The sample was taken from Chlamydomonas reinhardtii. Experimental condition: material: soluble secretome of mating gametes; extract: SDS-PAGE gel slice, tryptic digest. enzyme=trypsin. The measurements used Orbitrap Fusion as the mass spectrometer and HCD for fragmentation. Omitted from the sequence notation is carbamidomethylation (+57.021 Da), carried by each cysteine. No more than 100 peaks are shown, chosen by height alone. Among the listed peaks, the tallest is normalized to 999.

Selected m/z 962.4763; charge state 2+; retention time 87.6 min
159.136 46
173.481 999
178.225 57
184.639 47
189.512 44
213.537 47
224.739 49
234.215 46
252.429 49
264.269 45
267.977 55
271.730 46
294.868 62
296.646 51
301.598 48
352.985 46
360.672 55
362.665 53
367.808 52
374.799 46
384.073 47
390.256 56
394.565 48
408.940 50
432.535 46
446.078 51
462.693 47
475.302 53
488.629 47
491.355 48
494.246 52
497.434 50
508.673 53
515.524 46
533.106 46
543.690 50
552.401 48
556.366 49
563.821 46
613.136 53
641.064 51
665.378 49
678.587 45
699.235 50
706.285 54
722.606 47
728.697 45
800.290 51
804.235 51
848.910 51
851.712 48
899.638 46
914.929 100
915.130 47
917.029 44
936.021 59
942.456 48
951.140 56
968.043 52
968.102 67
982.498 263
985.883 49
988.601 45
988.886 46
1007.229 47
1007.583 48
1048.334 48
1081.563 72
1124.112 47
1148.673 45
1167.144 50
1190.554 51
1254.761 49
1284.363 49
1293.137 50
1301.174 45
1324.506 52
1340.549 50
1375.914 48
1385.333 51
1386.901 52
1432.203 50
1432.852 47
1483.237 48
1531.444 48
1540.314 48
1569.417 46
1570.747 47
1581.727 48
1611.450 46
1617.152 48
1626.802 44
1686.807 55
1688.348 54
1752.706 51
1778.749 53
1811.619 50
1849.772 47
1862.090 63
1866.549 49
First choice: SVEVDGQQVPYELAYAR - low, 60%; something else - low, 40%
Precursor neutral mass: 1922.938 Da
Fragment assignments: y8 = 982.498; y9 = 1081.563; b9 = 942.456